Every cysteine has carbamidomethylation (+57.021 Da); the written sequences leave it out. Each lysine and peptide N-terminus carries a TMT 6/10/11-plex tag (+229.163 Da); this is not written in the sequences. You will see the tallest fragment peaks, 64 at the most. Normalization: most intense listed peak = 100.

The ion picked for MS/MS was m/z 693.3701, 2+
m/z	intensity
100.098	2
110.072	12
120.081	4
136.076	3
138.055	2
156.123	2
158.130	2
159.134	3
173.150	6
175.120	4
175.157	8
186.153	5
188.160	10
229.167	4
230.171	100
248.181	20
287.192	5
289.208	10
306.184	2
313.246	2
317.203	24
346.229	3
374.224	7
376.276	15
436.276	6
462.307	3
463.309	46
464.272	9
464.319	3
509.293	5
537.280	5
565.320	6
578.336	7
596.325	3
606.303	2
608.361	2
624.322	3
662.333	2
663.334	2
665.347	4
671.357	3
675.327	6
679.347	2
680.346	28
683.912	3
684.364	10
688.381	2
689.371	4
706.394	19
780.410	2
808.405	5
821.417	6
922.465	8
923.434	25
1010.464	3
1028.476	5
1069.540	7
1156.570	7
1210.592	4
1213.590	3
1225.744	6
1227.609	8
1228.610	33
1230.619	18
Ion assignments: cleaved tag 230.171 | y2 463.309 | b4 680.346 | b6 923.434 | b1 317.203 | y4 706.394 | y1 376.276 | a1 289.208 | precursor-H2O++ 684.364 | b2 464.272 | y6 922.465 | y7 1069.540 | y3 578.336 | a2 436.276 | y5 821.417 | b3 565.320 | b5 808.405 | imm(F) 120.081 | y4-NH3 689.371 | b7 1010.464 | a5 780.410 | y4-H2O 688.381 | b4-H2O 662.333
Sequence: SFTDQDSK
P(correct): 0.99
Modifications: only the fixed ones; Molecular formula: C54[13C]8H98N12[15N]2O21; Theoretical neutral mass: 1384.7240 Da; Error: +1.2 ppm; Matched intensity: 60%; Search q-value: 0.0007; Specificity: one end was not made by the enzyme

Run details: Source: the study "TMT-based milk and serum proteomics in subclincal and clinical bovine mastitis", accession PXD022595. Sample: Bos taurus. Naturally occurring bovine mastitis was studied by quantifying milk and serum proteome changes in healthy cows, cows with subclinical mastitis and cows with clinical mastitis. Samples from individual cows were TMT sixplex labelled together with a pooled internal standard and analysed by shotgun LC-MS/MS; these runs are the serum sets. Experimental condition: material: serum. Proteins were proteolysed with trypsin. Spectra from Q Exactive.